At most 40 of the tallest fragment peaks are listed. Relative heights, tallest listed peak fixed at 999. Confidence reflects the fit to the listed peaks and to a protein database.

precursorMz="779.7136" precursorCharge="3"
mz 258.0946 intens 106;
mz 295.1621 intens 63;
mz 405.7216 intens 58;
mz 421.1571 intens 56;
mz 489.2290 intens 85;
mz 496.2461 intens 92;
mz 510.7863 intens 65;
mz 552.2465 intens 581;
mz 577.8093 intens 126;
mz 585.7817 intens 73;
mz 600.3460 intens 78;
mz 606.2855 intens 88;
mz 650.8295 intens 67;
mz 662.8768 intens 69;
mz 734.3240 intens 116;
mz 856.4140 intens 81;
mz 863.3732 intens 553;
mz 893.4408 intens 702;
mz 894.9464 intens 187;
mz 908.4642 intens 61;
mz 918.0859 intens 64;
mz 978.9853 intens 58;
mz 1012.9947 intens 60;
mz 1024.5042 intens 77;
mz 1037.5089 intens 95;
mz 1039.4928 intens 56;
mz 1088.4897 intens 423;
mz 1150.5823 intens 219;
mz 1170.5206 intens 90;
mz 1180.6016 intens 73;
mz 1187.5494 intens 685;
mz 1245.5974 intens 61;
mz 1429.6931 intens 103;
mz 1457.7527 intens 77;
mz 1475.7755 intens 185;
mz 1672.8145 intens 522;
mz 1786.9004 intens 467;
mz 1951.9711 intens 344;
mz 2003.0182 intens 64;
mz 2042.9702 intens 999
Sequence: RYGPMEEPQVIEKDLPC[+57.0215]YL
Confidence in the match: 99%
Other candidates: none
Elemental formula: C104H161N25O32S2 | Theoretical neutral mass: 2336.1181 Da | Mass error: +0.4 ppm | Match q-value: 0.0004 | Protein: Phospholipid hydroperoxide glutathione peroxidase GPX4 (Gpx4, O70325) | Location: 179-197 | Taxon: Mus musculus | Observed mass: 2336.119 Da | Order not shown by the fragments: R1-E6, P8-Q9, K13-D14, P16-C17, Y18-L19
Interpreted peaks:
- y2, 295.1621
- int(PC[+57.0215]Y), 421.1571
- y4, 552.2465
- b11++, 650.8295
- b6, 734.3240
- b7, 863.3732
- b15++, 893.4408
- y7, 908.4642
- b17-H2O++, 1012.9947
- y8, 1037.5089
- b9, 1088.4897
- y9, 1150.5823
- b10-NH3, 1170.5206
- b10, 1187.5494
- b12, 1429.6931
- y12-NH3, 1457.7527
- b14, 1672.8145
- b17, 2042.9702

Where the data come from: This one is from Mus musculus. Experimental condition: material: sperm from caudal epididymis; time: 8 weeks old; multiplexed genotypes: Tmem232 knockout and wild type. The peptides come from proteins digested with trypsin. Tandem mass spectra were obtained on timsTOF Pro. Note that fragments of known charge are reported as if singly charged.